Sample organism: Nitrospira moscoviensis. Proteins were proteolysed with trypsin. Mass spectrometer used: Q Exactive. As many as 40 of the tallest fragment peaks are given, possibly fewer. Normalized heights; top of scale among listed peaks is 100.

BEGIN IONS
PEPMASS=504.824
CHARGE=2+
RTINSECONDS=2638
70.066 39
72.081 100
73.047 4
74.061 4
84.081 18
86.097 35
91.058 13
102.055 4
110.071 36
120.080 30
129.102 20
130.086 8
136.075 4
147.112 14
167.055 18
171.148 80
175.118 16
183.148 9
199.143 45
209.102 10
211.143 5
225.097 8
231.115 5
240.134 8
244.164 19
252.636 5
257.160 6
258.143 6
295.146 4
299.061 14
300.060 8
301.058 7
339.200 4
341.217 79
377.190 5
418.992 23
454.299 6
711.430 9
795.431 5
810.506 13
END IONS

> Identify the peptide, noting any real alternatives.
VVVGSILPPK, 0.99

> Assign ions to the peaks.
* 70.066 = imm(P)
* 72.081 = imm(V)
* 84.081 = imm(K-NH3)
* 86.097 = imm(L/I)
* 129.102 = y1-H2O
* 130.086 = y1-NH3
* 147.112 = y1
* 171.148 = a2
* 183.148 = LP-CO internal
* 199.143 = b2
* 211.143 = LP internal
* 240.134 = GSI-H2O internal
* 244.164 = y2
* 258.143 = GSI internal
* 341.217 = y3
* 454.299 = y4
* 711.430 = y7
* 810.506 = y8